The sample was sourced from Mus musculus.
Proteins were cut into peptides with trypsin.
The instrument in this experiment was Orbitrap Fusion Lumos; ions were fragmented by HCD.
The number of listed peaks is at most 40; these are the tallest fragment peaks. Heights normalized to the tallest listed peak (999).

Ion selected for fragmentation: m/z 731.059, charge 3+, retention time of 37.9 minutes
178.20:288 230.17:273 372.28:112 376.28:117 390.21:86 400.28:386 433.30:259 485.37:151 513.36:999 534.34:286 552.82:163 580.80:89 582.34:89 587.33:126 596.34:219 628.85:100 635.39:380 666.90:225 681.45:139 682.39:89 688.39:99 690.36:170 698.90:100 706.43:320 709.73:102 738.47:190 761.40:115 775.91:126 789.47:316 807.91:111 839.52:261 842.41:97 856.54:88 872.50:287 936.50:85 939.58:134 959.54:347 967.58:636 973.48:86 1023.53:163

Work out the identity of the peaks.
y1 +K(+229.16) 376.28 | y2 +G 433.30 | y3 +T 534.34 | y4 +T 635.39 | y5 +A 706.43 | b2 +(+229.16)-GL 400.28 | b3 +I 513.36 | b5 +PA 681.45 | b6 +G 738.47 | b7 +T 839.52 | b8 +Q 967.58 | b9(2+) +H 552.82 | b10(2+) +S 596.34 | y6-CH4SO 789.47 | y7-CH4SO 936.50 | y8-CH4SO 1023.53 | b10-H2O(2+) 587.33 | a2 372.28 | a3 485.37 | a8 939.58 | p-CH4SO(3+) 709.73 | tag ion 230.17

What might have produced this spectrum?
(+229.16)-GLIPAGTQHSM(+15.99)M(+15.99)ATTGK(+229.16) - 99%

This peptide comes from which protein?
Protein PRRC2C (Prrc2c, Q3TLH4), residues 2590 to 2606.

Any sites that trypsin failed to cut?
No missed sites.

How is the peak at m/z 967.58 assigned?
For m/z 967.58, the assignment is b8: the first 8 residues (GLIPAGTQ), charge 1+.